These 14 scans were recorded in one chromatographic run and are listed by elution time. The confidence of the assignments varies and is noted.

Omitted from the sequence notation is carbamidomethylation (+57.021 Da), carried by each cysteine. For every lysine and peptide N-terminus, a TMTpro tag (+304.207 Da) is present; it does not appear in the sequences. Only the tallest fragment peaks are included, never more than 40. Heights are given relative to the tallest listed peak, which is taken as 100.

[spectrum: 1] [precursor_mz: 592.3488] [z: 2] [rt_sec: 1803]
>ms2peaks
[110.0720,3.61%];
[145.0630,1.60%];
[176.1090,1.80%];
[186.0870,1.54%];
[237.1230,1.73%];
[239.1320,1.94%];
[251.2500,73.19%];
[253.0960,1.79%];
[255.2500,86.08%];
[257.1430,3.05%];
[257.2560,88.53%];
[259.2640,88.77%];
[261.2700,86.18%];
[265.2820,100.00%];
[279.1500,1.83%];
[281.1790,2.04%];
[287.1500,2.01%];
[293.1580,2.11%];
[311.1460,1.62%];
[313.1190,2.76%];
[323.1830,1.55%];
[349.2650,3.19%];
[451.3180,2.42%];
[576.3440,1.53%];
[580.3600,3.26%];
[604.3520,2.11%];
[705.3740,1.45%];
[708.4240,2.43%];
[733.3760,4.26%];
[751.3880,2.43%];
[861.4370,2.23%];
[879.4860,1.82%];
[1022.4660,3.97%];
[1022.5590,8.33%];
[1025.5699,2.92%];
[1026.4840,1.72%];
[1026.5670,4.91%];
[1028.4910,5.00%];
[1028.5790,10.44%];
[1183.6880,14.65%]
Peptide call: not identified
Neutral mass: 1182.683 Da

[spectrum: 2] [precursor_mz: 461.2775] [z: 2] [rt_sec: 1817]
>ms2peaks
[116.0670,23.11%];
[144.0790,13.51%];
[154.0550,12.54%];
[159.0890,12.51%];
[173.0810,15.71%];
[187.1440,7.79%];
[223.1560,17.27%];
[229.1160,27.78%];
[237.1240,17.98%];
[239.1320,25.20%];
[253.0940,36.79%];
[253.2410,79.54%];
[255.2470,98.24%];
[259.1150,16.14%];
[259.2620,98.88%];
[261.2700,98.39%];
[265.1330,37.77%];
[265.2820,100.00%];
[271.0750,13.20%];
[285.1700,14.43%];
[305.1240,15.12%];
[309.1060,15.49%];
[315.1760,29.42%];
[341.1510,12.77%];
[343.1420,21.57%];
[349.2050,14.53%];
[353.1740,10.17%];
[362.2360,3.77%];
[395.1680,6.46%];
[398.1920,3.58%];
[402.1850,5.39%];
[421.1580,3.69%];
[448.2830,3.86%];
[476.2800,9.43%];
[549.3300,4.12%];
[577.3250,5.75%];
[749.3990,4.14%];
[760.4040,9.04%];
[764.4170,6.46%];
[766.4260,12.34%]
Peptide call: unknown
Neutral mass: 920.540 Da

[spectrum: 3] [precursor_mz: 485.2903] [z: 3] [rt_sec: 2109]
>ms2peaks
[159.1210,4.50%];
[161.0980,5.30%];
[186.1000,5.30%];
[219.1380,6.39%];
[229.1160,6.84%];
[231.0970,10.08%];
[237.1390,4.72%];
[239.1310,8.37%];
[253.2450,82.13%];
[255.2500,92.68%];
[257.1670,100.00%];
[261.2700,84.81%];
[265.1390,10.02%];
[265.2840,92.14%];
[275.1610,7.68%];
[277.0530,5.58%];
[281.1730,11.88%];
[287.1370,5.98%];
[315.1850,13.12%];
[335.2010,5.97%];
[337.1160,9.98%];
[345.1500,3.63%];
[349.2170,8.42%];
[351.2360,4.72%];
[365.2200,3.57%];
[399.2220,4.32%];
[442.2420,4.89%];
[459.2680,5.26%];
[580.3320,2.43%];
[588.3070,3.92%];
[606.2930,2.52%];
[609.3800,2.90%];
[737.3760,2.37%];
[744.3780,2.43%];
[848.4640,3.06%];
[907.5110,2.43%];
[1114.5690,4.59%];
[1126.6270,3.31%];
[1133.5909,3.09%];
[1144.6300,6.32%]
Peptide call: KEEGQVR (65%)
Neutral mass: 1452.849 Da
Interpreted peaks:
m/z 459.2680: y4
m/z 588.3070: y5
m/z 442.2420: y4-NH3

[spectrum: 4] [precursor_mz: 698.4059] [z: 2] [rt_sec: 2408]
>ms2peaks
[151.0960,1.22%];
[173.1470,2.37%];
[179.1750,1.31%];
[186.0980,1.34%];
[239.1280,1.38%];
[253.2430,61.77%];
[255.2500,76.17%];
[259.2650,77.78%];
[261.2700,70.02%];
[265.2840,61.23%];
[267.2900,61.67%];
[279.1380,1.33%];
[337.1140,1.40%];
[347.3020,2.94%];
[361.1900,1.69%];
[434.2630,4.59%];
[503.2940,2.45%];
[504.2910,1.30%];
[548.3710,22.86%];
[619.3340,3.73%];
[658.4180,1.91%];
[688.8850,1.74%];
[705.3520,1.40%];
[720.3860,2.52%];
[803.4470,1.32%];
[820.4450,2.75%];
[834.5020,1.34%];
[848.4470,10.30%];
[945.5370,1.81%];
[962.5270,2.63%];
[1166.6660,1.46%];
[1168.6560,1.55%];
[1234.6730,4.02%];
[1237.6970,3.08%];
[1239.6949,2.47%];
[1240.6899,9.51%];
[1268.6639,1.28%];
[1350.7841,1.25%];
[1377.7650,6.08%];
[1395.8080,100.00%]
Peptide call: EQGTQPK (80%)
Neutral mass: 1394.797 Da
Interpreted peaks:
m/z 548.3710: y2
m/z 834.5020: y5
m/z 434.2630: b1
m/z 619.3340: b3
m/z 720.3860: b4
m/z 848.4470: b5
m/z 658.4180: y3-H2O
m/z 945.5370: y6-NH3
m/z 820.4450: a5
m/z 1395.8080: prec

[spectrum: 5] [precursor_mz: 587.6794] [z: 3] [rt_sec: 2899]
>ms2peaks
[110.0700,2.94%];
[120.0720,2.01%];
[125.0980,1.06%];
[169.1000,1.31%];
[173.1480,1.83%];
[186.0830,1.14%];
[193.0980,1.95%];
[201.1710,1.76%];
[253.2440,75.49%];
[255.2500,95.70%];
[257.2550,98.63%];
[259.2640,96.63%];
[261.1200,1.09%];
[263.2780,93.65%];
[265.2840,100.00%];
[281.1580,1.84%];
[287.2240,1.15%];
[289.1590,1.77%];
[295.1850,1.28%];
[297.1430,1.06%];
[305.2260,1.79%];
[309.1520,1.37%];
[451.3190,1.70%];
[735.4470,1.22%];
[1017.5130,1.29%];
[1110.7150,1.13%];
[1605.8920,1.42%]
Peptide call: KGEEEEK (25%)
Neutral mass: 1760.016 Da
Interpreted peaks:
m/z 451.3190: y1

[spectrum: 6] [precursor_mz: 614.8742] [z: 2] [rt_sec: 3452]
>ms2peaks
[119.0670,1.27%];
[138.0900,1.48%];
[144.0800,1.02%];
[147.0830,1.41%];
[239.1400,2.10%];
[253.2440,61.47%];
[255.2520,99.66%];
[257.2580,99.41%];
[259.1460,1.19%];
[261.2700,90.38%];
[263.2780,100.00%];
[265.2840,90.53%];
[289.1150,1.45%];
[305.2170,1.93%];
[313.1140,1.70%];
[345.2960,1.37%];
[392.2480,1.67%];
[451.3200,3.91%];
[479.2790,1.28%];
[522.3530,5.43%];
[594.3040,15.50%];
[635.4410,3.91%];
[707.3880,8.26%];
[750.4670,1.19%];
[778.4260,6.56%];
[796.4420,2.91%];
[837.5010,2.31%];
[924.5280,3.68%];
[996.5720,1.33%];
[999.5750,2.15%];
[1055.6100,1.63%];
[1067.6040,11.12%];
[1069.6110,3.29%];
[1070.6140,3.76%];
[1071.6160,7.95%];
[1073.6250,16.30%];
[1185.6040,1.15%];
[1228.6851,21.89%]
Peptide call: no confident match
Neutral mass: 1227.734 Da

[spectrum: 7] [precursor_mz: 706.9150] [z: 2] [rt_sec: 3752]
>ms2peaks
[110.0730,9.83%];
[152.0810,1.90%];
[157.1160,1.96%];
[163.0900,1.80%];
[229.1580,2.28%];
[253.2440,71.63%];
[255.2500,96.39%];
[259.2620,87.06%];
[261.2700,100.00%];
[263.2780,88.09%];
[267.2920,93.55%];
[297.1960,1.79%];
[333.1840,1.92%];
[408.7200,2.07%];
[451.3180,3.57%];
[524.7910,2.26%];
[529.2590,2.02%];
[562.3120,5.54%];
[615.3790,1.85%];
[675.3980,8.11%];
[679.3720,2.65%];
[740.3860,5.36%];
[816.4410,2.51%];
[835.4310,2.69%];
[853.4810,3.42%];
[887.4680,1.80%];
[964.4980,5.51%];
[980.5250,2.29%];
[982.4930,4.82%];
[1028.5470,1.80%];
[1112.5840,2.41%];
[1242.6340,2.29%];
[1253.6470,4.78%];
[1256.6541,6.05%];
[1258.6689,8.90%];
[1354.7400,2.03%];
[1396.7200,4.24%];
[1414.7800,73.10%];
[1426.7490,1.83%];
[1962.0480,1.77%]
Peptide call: unidentified
Neutral mass: 1411.815 Da

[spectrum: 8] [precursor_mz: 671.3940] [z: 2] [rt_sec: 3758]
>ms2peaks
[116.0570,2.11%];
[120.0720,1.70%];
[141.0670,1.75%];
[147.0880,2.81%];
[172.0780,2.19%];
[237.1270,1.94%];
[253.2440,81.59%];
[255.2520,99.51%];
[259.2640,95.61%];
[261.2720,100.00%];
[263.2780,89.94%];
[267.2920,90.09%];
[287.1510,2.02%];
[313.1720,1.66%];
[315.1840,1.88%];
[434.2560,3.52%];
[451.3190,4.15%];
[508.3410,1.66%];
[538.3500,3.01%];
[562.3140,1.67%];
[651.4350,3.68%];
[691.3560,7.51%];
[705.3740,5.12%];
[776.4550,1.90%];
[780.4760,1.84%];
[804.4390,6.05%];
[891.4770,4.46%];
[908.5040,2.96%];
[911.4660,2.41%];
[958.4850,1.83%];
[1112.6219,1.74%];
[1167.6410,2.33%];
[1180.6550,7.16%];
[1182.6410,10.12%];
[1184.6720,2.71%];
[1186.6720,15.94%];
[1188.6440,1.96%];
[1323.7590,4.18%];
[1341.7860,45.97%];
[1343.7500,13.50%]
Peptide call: no peptide assigned
Neutral mass: 1340.773 Da

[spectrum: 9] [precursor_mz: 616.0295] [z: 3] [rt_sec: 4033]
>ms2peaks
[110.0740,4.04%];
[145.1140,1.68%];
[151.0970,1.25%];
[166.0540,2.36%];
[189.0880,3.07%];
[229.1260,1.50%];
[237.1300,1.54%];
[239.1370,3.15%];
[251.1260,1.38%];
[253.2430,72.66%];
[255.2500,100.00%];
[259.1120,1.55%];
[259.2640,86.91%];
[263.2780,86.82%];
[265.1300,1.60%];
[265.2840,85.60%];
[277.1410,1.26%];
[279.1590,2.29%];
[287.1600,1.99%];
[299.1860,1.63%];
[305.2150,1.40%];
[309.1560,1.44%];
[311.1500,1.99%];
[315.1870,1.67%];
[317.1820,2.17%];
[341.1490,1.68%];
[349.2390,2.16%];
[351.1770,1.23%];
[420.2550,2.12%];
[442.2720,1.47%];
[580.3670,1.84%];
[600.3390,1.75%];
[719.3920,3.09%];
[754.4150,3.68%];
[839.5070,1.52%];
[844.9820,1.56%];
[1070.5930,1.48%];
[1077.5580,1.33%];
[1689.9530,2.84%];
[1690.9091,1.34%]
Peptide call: LEGDKDEK (40%)
Neutral mass: 1845.067 Da
Interpreted peaks:
m/z 580.3670: y2
m/z 719.3920: b4
m/z 305.2150: cleaved tag

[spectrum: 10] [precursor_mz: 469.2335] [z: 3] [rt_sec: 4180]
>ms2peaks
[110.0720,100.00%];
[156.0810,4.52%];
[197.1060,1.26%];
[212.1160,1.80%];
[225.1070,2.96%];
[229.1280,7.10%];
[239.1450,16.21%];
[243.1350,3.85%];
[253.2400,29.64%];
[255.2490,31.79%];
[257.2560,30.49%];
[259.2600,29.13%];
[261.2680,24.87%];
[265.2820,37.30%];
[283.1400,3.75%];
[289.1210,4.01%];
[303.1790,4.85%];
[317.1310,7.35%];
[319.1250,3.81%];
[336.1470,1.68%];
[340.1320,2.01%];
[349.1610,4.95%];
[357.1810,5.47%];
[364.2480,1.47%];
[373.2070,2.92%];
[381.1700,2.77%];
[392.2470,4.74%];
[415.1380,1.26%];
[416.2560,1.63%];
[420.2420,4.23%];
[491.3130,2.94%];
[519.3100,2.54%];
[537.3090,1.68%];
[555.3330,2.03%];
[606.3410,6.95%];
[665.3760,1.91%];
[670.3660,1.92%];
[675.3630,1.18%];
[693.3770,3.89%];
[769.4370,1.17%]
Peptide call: no confident match
Neutral mass: 1404.679 Da

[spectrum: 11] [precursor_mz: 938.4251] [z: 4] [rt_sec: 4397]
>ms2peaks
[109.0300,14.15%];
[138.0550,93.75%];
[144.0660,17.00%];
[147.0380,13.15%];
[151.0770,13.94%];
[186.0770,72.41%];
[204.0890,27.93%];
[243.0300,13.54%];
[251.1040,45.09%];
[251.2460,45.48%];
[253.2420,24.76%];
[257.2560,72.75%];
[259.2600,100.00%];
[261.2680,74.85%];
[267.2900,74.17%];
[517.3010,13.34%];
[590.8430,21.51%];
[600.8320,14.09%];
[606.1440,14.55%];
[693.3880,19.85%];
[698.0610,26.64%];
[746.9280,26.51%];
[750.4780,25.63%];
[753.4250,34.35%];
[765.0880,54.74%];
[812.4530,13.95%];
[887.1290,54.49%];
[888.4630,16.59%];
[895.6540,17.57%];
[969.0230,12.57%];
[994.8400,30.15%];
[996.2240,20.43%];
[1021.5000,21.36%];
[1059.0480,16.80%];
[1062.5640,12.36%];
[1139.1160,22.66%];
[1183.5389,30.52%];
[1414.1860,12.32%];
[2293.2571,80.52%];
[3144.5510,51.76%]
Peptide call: no peptide assigned
Neutral mass: 3749.671 Da

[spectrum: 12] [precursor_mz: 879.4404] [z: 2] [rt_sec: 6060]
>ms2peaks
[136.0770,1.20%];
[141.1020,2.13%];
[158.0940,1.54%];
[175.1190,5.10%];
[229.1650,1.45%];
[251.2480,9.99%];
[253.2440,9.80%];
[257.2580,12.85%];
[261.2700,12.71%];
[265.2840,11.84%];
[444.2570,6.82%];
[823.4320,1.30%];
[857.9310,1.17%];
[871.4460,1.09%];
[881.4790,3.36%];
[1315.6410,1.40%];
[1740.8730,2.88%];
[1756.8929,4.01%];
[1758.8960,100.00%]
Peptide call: unassigned
Neutral mass: 1756.866 Da

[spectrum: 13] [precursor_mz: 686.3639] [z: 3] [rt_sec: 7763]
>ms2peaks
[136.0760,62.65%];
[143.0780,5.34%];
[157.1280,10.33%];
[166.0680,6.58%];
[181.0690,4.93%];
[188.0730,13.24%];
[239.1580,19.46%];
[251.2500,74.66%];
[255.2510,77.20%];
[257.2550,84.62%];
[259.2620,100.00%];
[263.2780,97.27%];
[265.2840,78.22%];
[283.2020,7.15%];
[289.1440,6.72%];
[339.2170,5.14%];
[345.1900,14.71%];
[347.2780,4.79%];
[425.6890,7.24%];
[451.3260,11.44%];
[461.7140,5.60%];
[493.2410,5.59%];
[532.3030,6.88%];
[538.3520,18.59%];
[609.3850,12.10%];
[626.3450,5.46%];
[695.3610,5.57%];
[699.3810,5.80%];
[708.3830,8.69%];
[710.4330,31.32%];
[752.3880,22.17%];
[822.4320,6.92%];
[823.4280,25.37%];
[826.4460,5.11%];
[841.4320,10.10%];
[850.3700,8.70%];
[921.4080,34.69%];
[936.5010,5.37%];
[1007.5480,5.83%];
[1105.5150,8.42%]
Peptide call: none found
Neutral mass: 2056.070 Da

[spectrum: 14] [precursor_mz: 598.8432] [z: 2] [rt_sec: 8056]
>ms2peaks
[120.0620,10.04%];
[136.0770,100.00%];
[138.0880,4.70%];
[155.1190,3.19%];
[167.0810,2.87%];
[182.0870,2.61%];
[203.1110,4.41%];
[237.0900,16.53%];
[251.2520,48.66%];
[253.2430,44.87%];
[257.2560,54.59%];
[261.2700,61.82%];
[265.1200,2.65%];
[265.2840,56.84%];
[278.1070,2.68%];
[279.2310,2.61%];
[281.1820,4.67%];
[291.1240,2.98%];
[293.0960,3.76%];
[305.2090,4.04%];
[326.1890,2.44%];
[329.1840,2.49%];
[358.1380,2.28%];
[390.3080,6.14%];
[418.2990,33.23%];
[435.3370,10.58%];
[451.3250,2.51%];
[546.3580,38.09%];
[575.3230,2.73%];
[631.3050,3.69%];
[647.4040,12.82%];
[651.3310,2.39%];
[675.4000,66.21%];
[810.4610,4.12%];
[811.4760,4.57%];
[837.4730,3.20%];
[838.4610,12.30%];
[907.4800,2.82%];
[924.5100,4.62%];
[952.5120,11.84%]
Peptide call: LQEYNIL (60%)
Neutral mass: 1195.672 Da
Interpreted peaks:
m/z 651.3310: y5
m/z 418.2990: b1
m/z 546.3580: b2
m/z 675.4000: b3
m/z 838.4610: b4
m/z 952.5120: b5
m/z 390.3080: a1
m/z 647.4040: a3
m/z 924.5100: a5
m/z 136.0770: imm. Y

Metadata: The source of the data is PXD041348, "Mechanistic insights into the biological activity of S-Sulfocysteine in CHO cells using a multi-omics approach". Taxonomy: Cricetulus griseus. The sample: run type: fraction series; strain: CHO-K1 GS; material: cells; extract: tryptic peptides, high pH reversed-phase fraction; fraction: fraction 2. Cleavage enzyme: trypsin. Instrument: timsTOF Pro.